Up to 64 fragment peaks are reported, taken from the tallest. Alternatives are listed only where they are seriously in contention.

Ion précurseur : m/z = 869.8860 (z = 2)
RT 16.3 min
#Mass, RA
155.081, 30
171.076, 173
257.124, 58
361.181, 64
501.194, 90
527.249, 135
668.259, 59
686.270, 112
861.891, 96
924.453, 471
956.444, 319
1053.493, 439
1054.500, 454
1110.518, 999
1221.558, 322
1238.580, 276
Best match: ADDAGAAGGPGGPGGPGMGNR
P(correct): 60%
Other contenders: another sequence or form (40%)
Peak labels: y11 = 956.444, y12 = 1053.493, y12++ = 527.249, y13 = 1110.518, y15 = 1238.580, b6 = 501.194, b9 = 686.270, y15-NH3 = 1221.558, b9-H2O = 668.259, GP internal = 155.081, GAAG internal = 257.124, y12 13C = 1054.500

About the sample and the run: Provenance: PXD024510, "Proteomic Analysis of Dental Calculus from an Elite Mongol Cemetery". The sample is from Homo sapiens. Recorded for this sample: material: dental calculus (archaeological); extract: SP3 protein extraction, trypsin digest. The sample was digested using trypsin. Measured on Q Exactive.